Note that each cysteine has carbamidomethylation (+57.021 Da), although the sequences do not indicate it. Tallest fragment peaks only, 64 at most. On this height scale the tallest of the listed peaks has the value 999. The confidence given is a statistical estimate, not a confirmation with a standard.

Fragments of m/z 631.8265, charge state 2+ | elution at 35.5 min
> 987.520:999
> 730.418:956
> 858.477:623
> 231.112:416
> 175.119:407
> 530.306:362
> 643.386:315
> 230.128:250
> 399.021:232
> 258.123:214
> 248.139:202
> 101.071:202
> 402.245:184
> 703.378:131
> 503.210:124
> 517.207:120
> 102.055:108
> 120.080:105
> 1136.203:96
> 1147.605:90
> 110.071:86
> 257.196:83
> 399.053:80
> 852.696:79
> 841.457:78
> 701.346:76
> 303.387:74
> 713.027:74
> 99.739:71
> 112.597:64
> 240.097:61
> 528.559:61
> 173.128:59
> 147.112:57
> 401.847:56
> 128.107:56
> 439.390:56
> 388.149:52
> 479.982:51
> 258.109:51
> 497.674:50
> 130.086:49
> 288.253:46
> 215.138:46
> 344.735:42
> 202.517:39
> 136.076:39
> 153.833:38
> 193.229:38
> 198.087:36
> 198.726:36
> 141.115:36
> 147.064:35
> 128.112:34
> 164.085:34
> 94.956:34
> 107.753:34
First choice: QFEQSIQQVR [almost certain]
Mods: none
Molecular formula: C54H87N17O18
Calculated monoisotopic mass: 1261.6415 Da
Precursor error: -2.4 ppm
Backbone bonds with an ion: 7 of 9
Source protein: Alpha-taxilin (A0A5K4FFQ3)
Position in protein: 69-78
Organism: Schistosoma mansoni
Residues the ladder does not order: Q1-F2, Q8-V9
Peak identities:
- 101.071: a1
- 102.055: immonium E
- 120.080: immonium F
- 175.119: y1
- 240.097: internal EQ-H2O
- 248.139: a2
- 258.109: internal EQ
- 258.123: b2-H2O
- 388.149: b3-NH3
- 402.245: y3
- 530.306: y4
- 643.386: y5
- 730.418: y6
- 841.457: y7-NH3
- 858.477: y7
- 987.520: y8

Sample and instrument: This one is from Schistosoma mansoni. The sample: material: esophageal fragment of adult worm; time: adult, 45 days after mouse infection. Protein digestion was performed with trypsin. For these measurements the instrument was Q Exactive HF.